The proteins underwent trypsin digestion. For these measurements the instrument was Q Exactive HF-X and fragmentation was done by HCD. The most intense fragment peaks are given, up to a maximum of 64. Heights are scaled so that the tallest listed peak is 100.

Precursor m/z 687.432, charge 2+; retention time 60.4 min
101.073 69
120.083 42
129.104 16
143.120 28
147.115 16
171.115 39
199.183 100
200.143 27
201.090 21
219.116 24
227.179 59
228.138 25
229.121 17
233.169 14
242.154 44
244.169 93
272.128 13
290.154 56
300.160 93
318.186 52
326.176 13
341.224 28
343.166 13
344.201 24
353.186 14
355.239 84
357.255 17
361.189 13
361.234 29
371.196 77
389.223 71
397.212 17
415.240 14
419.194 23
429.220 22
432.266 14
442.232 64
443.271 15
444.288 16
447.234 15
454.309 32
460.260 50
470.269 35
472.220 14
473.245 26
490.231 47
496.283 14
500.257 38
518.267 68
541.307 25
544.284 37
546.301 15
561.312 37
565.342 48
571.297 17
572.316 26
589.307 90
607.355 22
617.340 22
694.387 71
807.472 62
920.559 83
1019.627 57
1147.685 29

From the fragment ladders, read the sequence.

Converting the precursor at m/z 687.432 (2+) to neutral mass gives 1372.849 Da.

Series: y; read from: C-terminus; start: water plus a proton (19.018):
y1 147.115: +128.097 = K
y2 244.169: +97.054 = P
y3 357.255: +113.086 = L/I
y4 444.288: +87.033 = S
y5 607.355: +163.067 = Y
y6 694.387: +87.032 = S
y7 807.472: +113.085 = L/I
y8 920.559: +113.087 = L/I
y9 1019.627: +99.068 = V
y10 1147.685: +128.058 = Q
Beyond the last y ion, up to the whole peptide (MH+): 226.17 = a gap consistent with L/I + L/I

b-ion series, N-terminus onward, starting at 1.007 (a proton):
b2 227.179: +226.172 = a gap consistent with L/I + L/I
b3 355.239: +128.060 = Q
b4 454.309: +99.070 = V

Reading, N- to C-terminus: [226.172]QVLLSYSLPK (unresolved stretches are given as masses). Each L may be isoleucine.

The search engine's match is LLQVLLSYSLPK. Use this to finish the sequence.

226.172: LL, 226.168 by calculation
Total: 1372.833 Da calculated, 1372.849 Da from the precursor.

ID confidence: very strong, 99%
Fragment ions: y1 = 147.115 | y2 = 244.169 | y3 = 357.255 | y4 = 444.288 | y5 = 607.355 | y6 = 694.387 | y7 = 807.472 | y8 = 920.559 | y9 = 1019.627 | y10 = 1147.685 | b2 = 227.179 | b3 = 355.239 | b4 = 454.309 | y1-H2O = 129.104 | y10-H2O++ = 565.342 | a2 = 199.183 | internal LQV = 341.224 | imm. Q = 101.073